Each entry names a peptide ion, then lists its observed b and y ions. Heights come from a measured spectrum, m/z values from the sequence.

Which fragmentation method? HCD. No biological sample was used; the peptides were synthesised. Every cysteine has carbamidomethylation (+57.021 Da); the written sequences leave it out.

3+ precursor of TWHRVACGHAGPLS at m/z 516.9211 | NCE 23
106.050 -> 4 [y1]
110.071 -> 3 [Imm-H]
219.134 -> 2 [y2]
288.134 -> 20 [b2]
291.151 -> 2 [b4++]
291.156 -> 2 [y6++]
316.187 -> 5 [y3]
340.685 -> 4 [b5++]
373.208 -> 2 [y4]
376.204 -> 8 [b6++]
399.682 -> 1 [y8++]
425.193 -> 3 [b3]
444.245 -> 2 [y5]
456.219 -> 2 [b7++]
553.259 -> 15 [b9++]
562.785 -> 9 [y11++]
581.294 -> 2 [b4]
581.304 -> 2 [y6]
588.778 -> 9 [b10++]
617.288 -> 76 [b11++]
631.315 -> 100 [y12++]
638.326 -> 1 [y7]
665.815 -> 7 [b12++]
722.357 -> 64 [b13++]
724.354 -> 3 [y13++]
798.356 -> 3 [y8]
869.393 -> 1 [y9]
968.452 -> 2 [b8]
968.462 -> 2 [y10]

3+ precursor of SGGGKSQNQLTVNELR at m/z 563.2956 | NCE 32
145.061 -> 20 [b2]
175.119 -> 8 [y1]
202.082 -> 4 [b3]
259.104 -> 2 [b4]
266.148 -> 1 [y4++]
288.203 -> 16 [y2]
301.648 -> 1 [b7++]
315.682 -> 1 [y5++]
358.670 -> 19 [b8++]
366.206 -> 1 [y6++]
387.199 -> 4 [b5]
417.246 -> 5 [y3]
422.699 -> 20 [b9++]
474.231 -> 2 [b6]
479.241 -> 4 [b10++]
529.765 -> 3 [b11++]
531.289 -> 37 [y4]
602.289 -> 12 [b7]
630.357 -> 37 [y5]
700.842 -> 1 [b14++]
715.392 -> 2 [y12++]
716.332 -> 13 [b8]
731.405 -> 100 [y6]
743.902 -> 1 [y13++]
772.413 -> 5 [y14++]
800.924 -> 4 [y15++]
844.489 -> 24 [y7]
957.475 -> 2 [b10]
972.547 -> 3 [y8]
1058.522 -> 1 [b11]
1086.590 -> 1 [y9]
1214.649 -> 1 [y10]
1301.681 -> 1 [y11]

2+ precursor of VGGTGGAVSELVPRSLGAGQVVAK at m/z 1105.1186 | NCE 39
147.113 -> 57 [y1]
157.097 -> 15 [b2]
214.119 -> 18 [b3]
218.150 -> 78 [y2]
315.166 -> 9 [b4]
317.218 -> 48 [y3]
416.287 -> 16 [y4]
500.246 -> 27 [b7]
599.315 -> 15 [b8]
729.425 -> 17 [y8]
815.389 -> 10 [b10]
897.479 -> 11 [b20++]
1055.584 -> 8 [y23++]
1182.695 -> 100 [y12]
1281.764 -> 27 [y13]
1523.890 -> 12 [y15]
1610.922 -> 44 [y16]
1709.991 -> 13 [y17]
1793.950 -> 9 [b20]

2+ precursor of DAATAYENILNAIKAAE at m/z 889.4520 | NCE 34
148.060 -> 17 [y1]
187.071 -> 73 [b2]
219.098 -> 13 [y2]
258.108 -> 56 [b3]
290.135 -> 5 [y3]
359.156 -> 34 [b4]
418.230 -> 100 [y4]
430.193 -> 20 [b5]
531.314 -> 20 [y5]
593.257 -> 9 [b6]
602.351 -> 14 [y6]
716.394 -> 17 [y7]
722.299 -> 5 [b7]
829.478 -> 18 [y8]
836.342 -> 5 [b8]
942.562 -> 4 [y9]
949.426 -> 10 [b9]
1056.605 -> 8 [y10]
1062.510 -> 2 [b10]
1185.647 -> 10 [y11]
1247.590 -> 5 [b12]
1348.711 -> 7 [y12]
1419.748 -> 2 [y13]

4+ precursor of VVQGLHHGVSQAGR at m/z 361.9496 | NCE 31
152.092 -> 3 [y3++]
175.119 -> 27 [y1]
199.144 -> 23 [b2]
216.122 -> 1 [y4++]
232.140 -> 55 [y2]
259.638 -> 1 [y5++]
303.178 -> 100 [y3]
309.172 -> 2 [y6++]
327.203 -> 4 [b3]
384.224 -> 1 [b4]
386.217 -> 3 [b7++]
406.212 -> 11 [y8++]
414.727 -> 12 [b8++]
416.218 -> 2 [y12+++]
431.236 -> 15 [y4]
449.241 -> 2 [y13+++]
464.262 -> 2 [b9++]
474.742 -> 5 [y9++]
507.778 -> 2 [b10++]
518.268 -> 28 [y5]
559.794 -> 5 [y11++]
617.337 -> 5 [y6]
623.824 -> 1 [y12++]
674.358 -> 20 [y7]
811.417 -> 10 [y8]
828.448 -> 6 [b8]

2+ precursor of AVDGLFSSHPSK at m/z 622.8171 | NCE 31
147.113 -> 70 [y1]
171.113 -> 69 [b2]
286.140 -> 33 [b3]
331.198 -> 27 [y3]
343.161 -> 20 [b4]
468.257 -> 24 [y4]
537.764 -> 28 [y10++]
555.289 -> 20 [y5]
587.299 -> 22 [y11++]
642.321 -> 47 [y6]
789.389 -> 100 [y7]
959.495 -> 41 [y9]
1074.521 -> 87 [y10]

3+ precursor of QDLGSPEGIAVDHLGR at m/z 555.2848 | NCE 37
175.119 -> 13 [y1]
232.140 -> 16 [y2]
241.645 -> 13 [y4++]
244.093 -> 27 [b2]
299.159 -> 9 [y5++]
345.224 -> 20 [y3]
348.693 -> 8 [y6++]
357.177 -> 8 [b3]
384.212 -> 19 [y7++]
414.198 -> 1 [b4]
440.754 -> 2 [y8++]
469.264 -> 14 [y9++]
482.283 -> 91 [y4]
501.230 -> 5 [b5]
533.786 -> 8 [y10++]
582.312 -> 32 [y11++]
597.310 -> 57 [y5]
625.828 -> 3 [y12++]
654.339 -> 4 [y13++]
696.379 -> 44 [y6]
767.416 -> 100 [y7]
784.347 -> 3 [b8]
880.500 -> 12 [y8]
937.521 -> 52 [y9]
1066.564 -> 23 [y10]
1163.617 -> 8 [y11]
1307.670 -> 1 [y13]

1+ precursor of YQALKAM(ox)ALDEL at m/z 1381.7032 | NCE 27
292.129 -> 19 [b2]
363.166 -> 69 [b3]
476.250 -> 56 [b4]
604.345 -> 33 [b5]
675.382 -> 95 [b6]
822.418 -> 61 [b7]
893.455 -> 54 [b8]
906.460 -> 57 [y8]
1006.539 -> 76 [b9]
1019.544 -> 22 [y9]
1090.581 -> 32 [y10]
1121.566 -> 100 [b10]
1250.609 -> 71 [b11]

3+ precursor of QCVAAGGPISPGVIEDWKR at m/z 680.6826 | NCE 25
175.119 -> 5 [y1]
289.096 -> 13 [b2]
388.165 -> 5 [b3]
550.298 -> 49 [y9++]
593.814 -> 21 [y10++]
604.320 -> 3 [y4]
644.282 -> 11 [b7]
698.883 -> 18 [y12++]
727.394 -> 20 [y13++]
733.363 -> 3 [y5]
755.904 -> 100 [y14++]
791.423 -> 54 [y15++]
826.941 -> 68 [y16++]
846.447 -> 13 [y6]
854.419 -> 10 [b9]
876.476 -> 35 [y17++]
941.451 -> 5 [b10]
1002.537 -> 8 [y8]
1038.504 -> 5 [b11]
1099.589 -> 46 [y9]
1186.621 -> 16 [y10]

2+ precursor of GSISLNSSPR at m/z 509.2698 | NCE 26
145.061 -> 3 [b2]
175.119 -> 3 [y1]
258.145 -> 6 [b3]
272.172 -> 10 [y2]
337.185 -> 1 [y6++]
345.177 -> 13 [b4]
359.204 -> 9 [y3]
380.701 -> 1 [y7++]
437.243 -> 12 [y8++]
446.236 -> 21 [y4]
458.261 -> 3 [b5]
560.279 -> 67 [y5]
659.336 -> 1 [b7]
673.363 -> 38 [y6]
760.395 -> 100 [y7]
873.479 -> 5 [y8]

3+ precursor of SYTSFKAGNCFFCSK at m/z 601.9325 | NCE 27
147.113 -> 27 [y1]
234.145 -> 6 [y2]
251.103 -> 24 [b2]
394.175 -> 9 [y3]
541.244 -> 12 [y4]
609.773 -> 12 [y10++]
683.308 -> 18 [y11++]
688.312 -> 4 [y5]
726.824 -> 33 [y12++]
777.347 -> 100 [y13++]
848.343 -> 6 [y6]
1019.407 -> 8 [y8]
1090.444 -> 16 [y9]

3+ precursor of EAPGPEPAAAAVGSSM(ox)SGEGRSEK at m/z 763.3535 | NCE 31
147.113 -> 4 [y1]
201.087 -> 5 [b2]
353.180 -> 7 [y6++]
381.691 -> 6 [y7++]
425.207 -> 2 [y8++]
542.240 -> 2 [y10++]
576.310 -> 6 [y5]
585.756 -> 5 [y11++]
614.267 -> 7 [y12++]
663.801 -> 7 [y13++]
699.320 -> 7 [y14++]
734.838 -> 8 [y15++]
762.374 -> 14 [y7]
770.357 -> 8 [y16++]
805.876 -> 5 [y17++]
849.406 -> 7 [y8]
854.402 -> 100 [y18++]
918.923 -> 6 [y19++]
967.450 -> 20 [y20++]
995.960 -> 28 [y21++]
996.441 -> 28 [y9]
1044.487 -> 15 [y22++]
1083.474 -> 4 [y10]
1170.505 -> 3 [y11]
1227.527 -> 11 [y12]
1326.595 -> 3 [y13]
1468.670 -> 2 [y15]

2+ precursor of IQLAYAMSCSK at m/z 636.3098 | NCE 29
147.113 -> 2 [y1]
234.145 -> 3 [y2]
242.150 -> 93 [b2]
355.234 -> 25 [b3]
394.175 -> 10 [y3]
423.678 -> 2 [y7++]
426.271 -> 6 [b4]
481.208 -> 21 [y4]
515.738 -> 1 [y9++]
579.768 -> 1 [y10++]
589.334 -> 1 [b5]
612.248 -> 20 [y5]
660.372 -> 1 [b6]
683.285 -> 35 [y6]
846.348 -> 48 [y7]
917.386 -> 58 [y8]
1030.470 -> 100 [y9]
1158.528 -> 4 [y10]

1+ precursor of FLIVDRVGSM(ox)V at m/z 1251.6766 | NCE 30
261.160 -> 26 [b2]
374.244 -> 35 [b3]
473.312 -> 19 [b4]
508.244 -> 11 [y5]
664.345 -> 100 [y6]
744.440 -> 41 [b6]
843.509 -> 14 [b7]
900.530 -> 10 [b8]
987.562 -> 10 [b9]
1134.598 -> 11 [b10]